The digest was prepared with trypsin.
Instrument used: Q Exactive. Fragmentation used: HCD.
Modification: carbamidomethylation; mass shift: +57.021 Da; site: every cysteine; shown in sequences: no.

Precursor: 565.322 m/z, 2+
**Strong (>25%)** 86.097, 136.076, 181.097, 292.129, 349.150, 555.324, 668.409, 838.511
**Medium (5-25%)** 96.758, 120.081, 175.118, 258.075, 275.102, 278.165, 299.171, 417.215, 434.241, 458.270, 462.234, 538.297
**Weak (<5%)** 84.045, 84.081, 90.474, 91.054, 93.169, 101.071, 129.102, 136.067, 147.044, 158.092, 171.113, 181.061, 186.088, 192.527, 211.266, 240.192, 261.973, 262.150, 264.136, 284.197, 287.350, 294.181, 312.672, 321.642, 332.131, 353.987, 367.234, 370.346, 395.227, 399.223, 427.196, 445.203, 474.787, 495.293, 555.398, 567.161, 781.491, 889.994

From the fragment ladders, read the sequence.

The precursor m/z of 565.322 at charge 2+ translates to a neutral mass of 1128.629 Da.

Series: y; read from: C-terminus; start: water plus a proton (19.018):
y1 175.118: +156.100 = R
y2 262.150: +87.032 = S
y4 458.270: +196.120 = perhaps P + V (order unknown)
y5 555.324: +97.054 = P
y6 668.409: +113.085 = L/I
y7 781.491: +113.082 = L/I
y8 838.511: +57.020 = G
Last y ion to whole peptide (MH+): 291.13 = perhaps Q + Y (order unknown)

b fragments, read from the N-terminus, starting with one proton (1.007):
b2 292.129: +291.122 = perhaps Q + Y (order unknown)
b3 349.150: +57.021 = G
b4 462.234: +113.084 = L/I

Together the steps give <gap 291.122>GLLP<gap 196.120>SR, with each open stretch written as its mass. L = Leu or Ile.

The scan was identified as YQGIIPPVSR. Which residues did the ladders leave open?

YQ accounts for the 291.122 gap (calc. 291.122).
PV accounts for the 196.120 gap (calc. 196.121).
Total: 1128.629 Da calculated, 1128.629 Da from the precursor.

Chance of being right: 99%
Annotated peaks: 84.05: imm. Q-17 | 86.10: imm. L/I | 101.07: imm. Q | 136.08: imm. Y | 158.09: y1-17 | 171.11: GI internal | 175.12: y1 | 186.09: QG internal | 262.15: y2 | 264.14: a2 | 275.10: b2-17 | 278.17: y5^2 | 284.20: GII internal | 292.13: b2 | 294.18: PPV internal | 299.17: QGI internal | 349.15: b3 | 434.24: a4 | 445.20: b4-17 | 458.27: y4 | 462.23: b4 | 474.79: y9-18^2 | 538.30: y5-17 | 555.32: y5 | 668.41: y6 | 781.49: y7 | 838.51: y8